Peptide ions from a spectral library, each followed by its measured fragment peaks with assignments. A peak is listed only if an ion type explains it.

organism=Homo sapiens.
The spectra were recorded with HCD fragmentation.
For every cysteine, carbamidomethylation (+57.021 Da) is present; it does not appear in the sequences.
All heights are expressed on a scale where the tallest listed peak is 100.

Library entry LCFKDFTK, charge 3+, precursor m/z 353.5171
74.0609 (2) [y1 2+]
84.0815 (16) [K-NH3 immonium]
86.0971 (100) [L/I immonium]
120.0811 (21) [F immonium]
129.1025 (23) [y1-H2O]
130.0865 (9) [y1-NH3]
133.0432 (4) [C(cam) immonium]
147.1129 (16) [y1]
230.1505 (1) [y2-H2O]
246.1275 (2) [a2]
248.1605 (5) [y2]
274.1228 (2) [b2]
280.1115 (9) [internal CF-CO]
308.1063 (2) [internal CF]
391.1988 (1) [internal FKD]
393.2131 (8) [y6 2+]
395.2294 (4) [y3]
464.2235 (5) [y7-H2O 2+]
464.7173 (8) [y7-NH3 2+]
473.2292 (25) [y7 2+]
492.2471 (1) [y4-H2O]
510.2563 (9) [y4]
551.2290 (4) [internal CFKD]
638.3499 (8) [y5]
785.4233 (2) [y6]
Confidence in the match: 0.99

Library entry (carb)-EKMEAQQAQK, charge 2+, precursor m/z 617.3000
101.0715 (58) [Q immonium]
102.0556 (15) [E immonium]
104.0534 (38) [M immonium]
129.1025 (35) [y1-H2O]
130.0867 (10) [y1-NH3]
147.1130 (49) [y1]
200.1032 (14) [internal AQ]
258.1452 (24) [y2-NH3]
261.0906 (33) [internal ME]
275.1705 (17) [y2]
283.1402 (63) [b2-H2O]
284.1214 (26) [b2-NH3]
301.1508 (23) [b2]
328.1630 (8) [internal AQQ]
332.1279 (7) [internal MEA]
346.2085 (31) [y3]
414.1794 (14) [b3-H2O]
432.1935 (8) [b3]
457.2448 (9) [y4-NH3]
458.7186 (8) [y8-NH3 2+]
467.2298 (10) [y8 2+]
474.2687 (23) [y4]
585.2971 (13) [y5-NH3]
602.3289 (25) [y5]
656.3332 (10) [y6-NH3]
673.3627 (64) [y6]
784.3914 (10) [y7-H2O]
802.4046 (65) [y7]
933.4458 (100) [y8]
Confidence in the match: 0.98